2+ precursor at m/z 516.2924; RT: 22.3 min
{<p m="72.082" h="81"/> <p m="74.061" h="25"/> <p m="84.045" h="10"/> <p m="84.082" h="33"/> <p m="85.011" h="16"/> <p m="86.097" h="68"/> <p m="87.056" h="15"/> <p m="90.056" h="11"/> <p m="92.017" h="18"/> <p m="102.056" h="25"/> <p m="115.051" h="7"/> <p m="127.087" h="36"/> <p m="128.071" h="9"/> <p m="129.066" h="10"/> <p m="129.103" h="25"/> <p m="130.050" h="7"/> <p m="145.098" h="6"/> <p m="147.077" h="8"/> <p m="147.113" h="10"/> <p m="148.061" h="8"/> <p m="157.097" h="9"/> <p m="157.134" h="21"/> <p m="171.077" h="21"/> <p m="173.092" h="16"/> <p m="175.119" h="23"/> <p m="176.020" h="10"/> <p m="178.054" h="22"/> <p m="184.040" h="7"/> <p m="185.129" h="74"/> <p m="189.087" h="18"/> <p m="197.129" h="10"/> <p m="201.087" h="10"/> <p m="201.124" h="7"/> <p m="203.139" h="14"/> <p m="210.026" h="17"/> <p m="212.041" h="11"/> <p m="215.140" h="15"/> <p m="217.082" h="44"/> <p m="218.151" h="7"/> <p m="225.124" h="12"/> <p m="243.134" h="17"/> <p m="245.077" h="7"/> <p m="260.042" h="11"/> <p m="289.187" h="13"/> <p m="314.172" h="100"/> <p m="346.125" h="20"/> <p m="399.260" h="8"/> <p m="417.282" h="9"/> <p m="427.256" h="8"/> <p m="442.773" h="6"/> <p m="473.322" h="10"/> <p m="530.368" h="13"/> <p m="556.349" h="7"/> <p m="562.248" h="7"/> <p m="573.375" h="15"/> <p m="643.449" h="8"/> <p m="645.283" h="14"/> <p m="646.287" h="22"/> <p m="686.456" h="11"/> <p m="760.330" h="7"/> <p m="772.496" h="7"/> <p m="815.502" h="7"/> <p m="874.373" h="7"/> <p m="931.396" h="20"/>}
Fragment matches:
* 147.113 = y1 +K
* 218.151 = y2 +A
* 289.187 = y3 +A
* 573.375 = y5 +IK(carb)
* 686.456 = y6 +I
* 815.502 = y7 +E
* 217.082 = b2 +TD
* 346.125 = b3 +E
* 129.103 = y1-H2O
* 201.124 = y2-NH3
* 556.349 = y5-NH3
* 74.061 = a1
* 189.087 = a2
* 84.045 = imm(E-H2O)
* 84.082 = imm(K-NH3)
* 86.097 = imm(L/I)
* 102.056 = imm(E)
Sequence: TDEIIK(carb)AAK
Estimated probability: 85%
Other candidates: none in contention
Calculated monoisotopic mass: 1030.5659 Da | Error: +4.2 ppm | Explained intensity: 30% | Backbone bonds with an ion: 6 of 8 | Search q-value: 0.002

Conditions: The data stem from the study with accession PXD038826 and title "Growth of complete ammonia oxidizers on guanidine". The material is from Candidatus Nitrospira inopinata. Enzyme used for proteolysis: trypsin. Instrument: Q Exactive HF, HCD.